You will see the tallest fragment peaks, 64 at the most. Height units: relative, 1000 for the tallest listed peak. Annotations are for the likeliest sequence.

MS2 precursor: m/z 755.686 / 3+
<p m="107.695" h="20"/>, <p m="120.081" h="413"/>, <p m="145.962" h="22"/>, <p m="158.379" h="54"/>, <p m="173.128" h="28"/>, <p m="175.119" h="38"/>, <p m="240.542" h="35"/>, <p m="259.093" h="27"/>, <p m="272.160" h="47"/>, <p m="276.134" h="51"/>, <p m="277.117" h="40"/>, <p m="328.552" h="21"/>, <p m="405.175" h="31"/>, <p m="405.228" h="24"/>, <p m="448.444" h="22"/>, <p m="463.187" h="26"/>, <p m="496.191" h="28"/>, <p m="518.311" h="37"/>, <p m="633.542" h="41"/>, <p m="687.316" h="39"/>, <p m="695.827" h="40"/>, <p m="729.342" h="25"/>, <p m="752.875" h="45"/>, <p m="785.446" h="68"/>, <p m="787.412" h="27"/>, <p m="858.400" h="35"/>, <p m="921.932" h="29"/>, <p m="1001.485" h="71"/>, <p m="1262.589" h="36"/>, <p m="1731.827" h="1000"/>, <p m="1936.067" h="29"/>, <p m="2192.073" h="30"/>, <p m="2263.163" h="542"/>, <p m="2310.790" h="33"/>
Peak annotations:
* 120.081 = immonium F
* 175.119 = y1
* 259.093 = int. EE
* 276.134 = b3
* 277.117 = int. FE
* 405.175 = b4
* 405.228 = y3
* 518.311 = y4
* 687.316 = y12-NH3++
* 695.827 = y12++
* 921.932 = y16-H2O++
* 1001.485 = y9
* 1262.589 = y11
* 1731.827 = y15
Match: AGFEEPMLQNFGSSHDIMVR
Assignment confidence: 0.90
Mods: none
Intensity explained: 61%
Taxon: Escherichia coli
Residues the ladder does not order: A1-F3, P6-L8, N10-F11, G12-D16, M18-V19

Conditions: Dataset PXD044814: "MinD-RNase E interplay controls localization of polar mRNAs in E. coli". Sampled organism(s): Escherichia coli. Conditions of this sample: strain: chi1488 (minicell-producing); material: minicells (cell poles); extract: anti-GFP pull-down of MS2-GFP-bound RNA, on-bead tryptic digest. Enzyme used for proteolysis: trypsin. Spectra from Q Exactive Plus. Where isotope peaks gave a fragment's charge, it was converted to its singly charged m/z.